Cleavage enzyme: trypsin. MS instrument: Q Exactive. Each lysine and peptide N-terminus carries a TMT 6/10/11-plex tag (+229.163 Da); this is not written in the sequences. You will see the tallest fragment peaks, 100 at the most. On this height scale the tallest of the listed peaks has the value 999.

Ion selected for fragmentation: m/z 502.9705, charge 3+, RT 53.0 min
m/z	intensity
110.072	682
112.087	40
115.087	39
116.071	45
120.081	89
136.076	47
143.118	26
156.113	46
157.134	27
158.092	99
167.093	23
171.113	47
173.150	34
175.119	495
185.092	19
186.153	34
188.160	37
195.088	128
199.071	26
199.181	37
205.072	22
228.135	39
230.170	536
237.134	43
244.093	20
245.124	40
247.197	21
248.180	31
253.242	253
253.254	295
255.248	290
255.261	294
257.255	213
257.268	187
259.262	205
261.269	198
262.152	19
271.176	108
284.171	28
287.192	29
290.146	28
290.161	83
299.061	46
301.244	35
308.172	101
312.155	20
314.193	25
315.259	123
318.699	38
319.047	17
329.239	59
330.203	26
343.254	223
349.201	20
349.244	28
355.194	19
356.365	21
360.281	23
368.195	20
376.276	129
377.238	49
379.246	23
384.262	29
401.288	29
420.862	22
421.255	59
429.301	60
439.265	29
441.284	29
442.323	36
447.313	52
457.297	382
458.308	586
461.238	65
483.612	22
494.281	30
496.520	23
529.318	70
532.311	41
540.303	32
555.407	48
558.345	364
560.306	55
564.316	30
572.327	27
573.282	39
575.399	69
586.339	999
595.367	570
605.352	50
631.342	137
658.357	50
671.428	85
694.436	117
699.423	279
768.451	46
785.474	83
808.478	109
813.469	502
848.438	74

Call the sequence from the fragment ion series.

The precursor sits at m/z 502.9705 with charge 3+, so the neutral mass is 1505.890 Da.

Starting from water plus a proton (19.018), the y series reads from the C-terminus:
y1 175.119: +156.101 = R
y3 401.288: +226.169 = tentatively L/I + L/I
y4 458.308: +57.020 = G
y5 595.367: +137.059 = H
y6 694.436: +99.069 = V
y7 808.478: +114.042 = N
From the last y ion up to MH+: 698.42 = an unread stretch

Here is the b series, read from the N-terminus and starting from a proton (1.007):
b1 343.254: +342.247 = L/I with the terminal +229.16
b2 457.297: +114.043 = N
b3 586.339: +129.042 = E
b4 699.423: +113.084 = L/I
b5 813.469: +114.046 = N

Sequence with mass gaps: LNELNVHG[226.169 Da]R. L stands for leucine or isoleucine, which have the same mass.

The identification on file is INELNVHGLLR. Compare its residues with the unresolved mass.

226.169 = LL (calculated 226.168)
The peptide's calculated mass is 1505.888 Da.

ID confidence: confident
Peak identities:
mz,ion
586.339,b3
110.072,imm. H
458.308,y4
595.367,y5
230.170,whole tag
813.469,b5
175.119,y1
457.297,b2
558.345,a3
699.423,b4
343.254,b1
195.088,int. HG
315.259,a1
694.436,y6
808.478,y7
271.176,y2-NH3
308.172,int. HGL
158.092,y1-NH3
671.428,a4
785.474,a5
429.301,a2
421.255,int. HGLL
171.113,int. GL
237.134,int. VH
112.087,imm. R-NH3
228.135,int. LN
401.288,y3
384.262,y3-NH3
441.284,y4-NH3
143.118,int. GL-CO
167.093,int. HG-CO
244.093,int. NE